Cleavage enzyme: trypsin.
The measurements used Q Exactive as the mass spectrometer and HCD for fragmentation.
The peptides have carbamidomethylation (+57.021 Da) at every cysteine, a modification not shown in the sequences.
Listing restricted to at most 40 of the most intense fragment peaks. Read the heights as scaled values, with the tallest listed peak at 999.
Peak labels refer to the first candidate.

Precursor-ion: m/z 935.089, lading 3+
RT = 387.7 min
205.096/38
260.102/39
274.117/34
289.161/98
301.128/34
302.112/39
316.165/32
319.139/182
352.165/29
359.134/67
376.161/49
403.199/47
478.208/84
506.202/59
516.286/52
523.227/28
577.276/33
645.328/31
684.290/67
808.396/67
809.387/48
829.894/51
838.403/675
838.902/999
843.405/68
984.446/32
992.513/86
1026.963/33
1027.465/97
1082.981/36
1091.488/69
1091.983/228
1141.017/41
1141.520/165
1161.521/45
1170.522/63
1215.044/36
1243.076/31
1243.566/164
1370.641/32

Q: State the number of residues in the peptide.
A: 24 amino acid residues.

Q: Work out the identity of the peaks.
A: y2 289.16; y3 403.20; y4 516.29; y5 645.33; y6 808.40; y8 992.51; y14++ 838.40; y17++ 1026.96; y18++ 1091.49; y19++ 1141.02; y21++ 1243.08; b3 319.14; b4 376.16; b5 523.23; y14-NH3++ 829.89; y18-NH3++ 1082.98; b3-H2O 301.13; b3-NH3 302.11; b4-NH3 359.13; b5-NH3 506.20; internal GF 205.10; internal FGF 352.17; internal PRDAED 684.29; y14++ iso1 838.90

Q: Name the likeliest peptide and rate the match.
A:
1. NGFGFVEFDDPRDAEDAIYELNNR	near certain

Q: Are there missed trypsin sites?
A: Cleavage was missed after R12, for a total of 1.

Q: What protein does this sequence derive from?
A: RRM domain-containing protein (TRIADDRAFT_23659, B3RTL0, Trichoplax adhaerens), residues 35 to 58.

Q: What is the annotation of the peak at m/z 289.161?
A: The peak at m/z 289.161 is y2: the last 2 residues (NR), charge 1+.

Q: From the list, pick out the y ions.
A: y2, y3, y4, y5, y6, y8, y14, y17, y18, y19 and y21.